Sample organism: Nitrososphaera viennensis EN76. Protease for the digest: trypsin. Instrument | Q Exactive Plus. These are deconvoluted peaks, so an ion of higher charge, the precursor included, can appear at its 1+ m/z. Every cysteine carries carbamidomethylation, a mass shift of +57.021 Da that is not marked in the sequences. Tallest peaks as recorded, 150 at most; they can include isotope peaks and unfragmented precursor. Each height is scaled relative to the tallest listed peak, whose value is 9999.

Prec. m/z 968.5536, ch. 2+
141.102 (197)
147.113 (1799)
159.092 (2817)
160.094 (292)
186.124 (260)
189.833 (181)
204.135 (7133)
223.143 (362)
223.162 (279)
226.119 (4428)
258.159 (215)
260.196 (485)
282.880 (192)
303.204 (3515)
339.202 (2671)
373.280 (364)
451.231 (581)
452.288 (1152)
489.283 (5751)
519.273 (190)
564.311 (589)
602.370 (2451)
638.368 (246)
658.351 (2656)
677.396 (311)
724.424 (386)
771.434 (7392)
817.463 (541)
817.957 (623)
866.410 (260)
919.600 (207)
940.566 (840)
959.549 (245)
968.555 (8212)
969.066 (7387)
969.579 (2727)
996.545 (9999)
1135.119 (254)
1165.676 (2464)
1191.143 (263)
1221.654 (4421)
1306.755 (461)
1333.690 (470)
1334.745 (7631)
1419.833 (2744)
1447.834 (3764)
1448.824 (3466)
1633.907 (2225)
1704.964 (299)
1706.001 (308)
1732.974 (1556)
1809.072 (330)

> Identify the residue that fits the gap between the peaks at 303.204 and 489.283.
A residue mass of 186.079, that of tryptophan (W), matches the observed gap of 186.079.

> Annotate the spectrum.
  147.113 y1 +K
  204.135 y2 +G
  303.204 y3 +V
  489.283 y4 +W
  602.370 y5 +I
  940.566 y8 +PQI
  1165.676 y10 +PQ
  658.351 b6
  771.434 b7 +I
  996.545 b9 +PQ
  1221.654 b11 +PQ
  1334.745 b12 +I
  1447.834 b13 +I
  724.424 b13^2+
  1633.907 b14 +W
  817.463 b14^2+
  1732.974 b15 +V
  186.124 y2-H2O
  1306.755 a12
  1419.833 a13
  959.549 precursor-H2O^2+
  968.555 precursor^2+
  226.119 internal PQ
  339.202 internal IPQ
  451.231 internal PQPQ
  452.288 internal PQII
  564.311 internal PQPQI
  638.368 internal PQIIW
  677.396 internal PQPQII
  159.092 imm. W
  160.094 imm. W iso1
  817.957 b14^2+ iso1

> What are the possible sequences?
ATSRLEIPQPQIIWVGK, 99%

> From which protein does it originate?
Translation initiation factor 2 subunit beta (eIF-2B, A0A060HU69), residues 27 to 43.